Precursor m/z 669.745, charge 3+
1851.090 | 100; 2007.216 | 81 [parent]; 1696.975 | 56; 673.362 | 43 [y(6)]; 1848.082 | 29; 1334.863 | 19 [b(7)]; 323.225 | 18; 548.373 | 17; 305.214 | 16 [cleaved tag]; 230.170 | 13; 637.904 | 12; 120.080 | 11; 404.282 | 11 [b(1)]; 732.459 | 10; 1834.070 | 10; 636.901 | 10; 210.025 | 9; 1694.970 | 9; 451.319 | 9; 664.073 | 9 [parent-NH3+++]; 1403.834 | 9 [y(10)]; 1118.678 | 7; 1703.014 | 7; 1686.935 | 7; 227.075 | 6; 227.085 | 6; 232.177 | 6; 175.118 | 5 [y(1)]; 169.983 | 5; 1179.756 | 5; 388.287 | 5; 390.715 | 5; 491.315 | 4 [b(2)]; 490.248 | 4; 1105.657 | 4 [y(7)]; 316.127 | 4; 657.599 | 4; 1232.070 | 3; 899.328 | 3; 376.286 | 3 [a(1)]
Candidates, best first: {"(+304.21)-VSLANLK(+304.21)PSLNSR": "near certain"}
Mods: a TMTpro tag on the N-terminus and a TMTpro tag on K7
Chemical formula: C76[13C]14H157N21[15N]4O25
Source protein: Large ribosomal subunit protein uL15m (Mrpl15, A6JFJ5)
Neutral mass: 2006.213 Da
Order taken from the database: A4-L6, P8-S12

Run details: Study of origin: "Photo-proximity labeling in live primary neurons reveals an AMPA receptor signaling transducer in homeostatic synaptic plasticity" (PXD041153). Sample source (organism): Rattus norvegicus. Sample details: material: primary neurons. Digestion was done with trypsin. Acquired on Orbitrap Exploris 480. Fragment peaks have been charge-reduced to 1+ wherever their charge could be determined.